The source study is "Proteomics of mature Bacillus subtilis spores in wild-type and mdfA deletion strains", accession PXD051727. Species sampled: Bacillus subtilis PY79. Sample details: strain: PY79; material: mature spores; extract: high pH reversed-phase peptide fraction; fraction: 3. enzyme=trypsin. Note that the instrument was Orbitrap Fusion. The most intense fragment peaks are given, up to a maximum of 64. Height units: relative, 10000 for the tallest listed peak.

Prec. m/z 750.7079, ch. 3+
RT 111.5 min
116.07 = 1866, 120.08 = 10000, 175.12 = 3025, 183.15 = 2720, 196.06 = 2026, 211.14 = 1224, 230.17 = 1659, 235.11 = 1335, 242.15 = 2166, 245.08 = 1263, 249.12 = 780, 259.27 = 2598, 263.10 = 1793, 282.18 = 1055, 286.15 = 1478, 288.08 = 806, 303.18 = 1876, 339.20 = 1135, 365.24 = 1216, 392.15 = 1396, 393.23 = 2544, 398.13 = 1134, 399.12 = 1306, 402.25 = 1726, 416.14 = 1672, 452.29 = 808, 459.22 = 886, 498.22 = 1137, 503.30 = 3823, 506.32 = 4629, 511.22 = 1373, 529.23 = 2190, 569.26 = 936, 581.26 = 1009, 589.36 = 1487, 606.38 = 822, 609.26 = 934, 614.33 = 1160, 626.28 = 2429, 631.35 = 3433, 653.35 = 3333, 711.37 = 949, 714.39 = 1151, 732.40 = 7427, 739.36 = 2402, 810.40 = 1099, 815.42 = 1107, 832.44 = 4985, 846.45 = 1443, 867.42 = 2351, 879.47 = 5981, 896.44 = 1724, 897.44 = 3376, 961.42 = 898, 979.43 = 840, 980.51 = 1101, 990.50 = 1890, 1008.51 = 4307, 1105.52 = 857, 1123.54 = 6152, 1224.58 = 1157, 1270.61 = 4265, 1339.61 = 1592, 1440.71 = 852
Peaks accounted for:
* 175.12 = y1
* 230.17 = intact tag
* 846.45 = y7
* 961.42 = b6-H2O
* 979.43 = b6
Top candidate: [+229.1629]-NEM[+15.9949]EETIAQIWSEVLGR
Confidence: 60%
Could also be: nothing close
Measured neutral mass: 2249.102 Da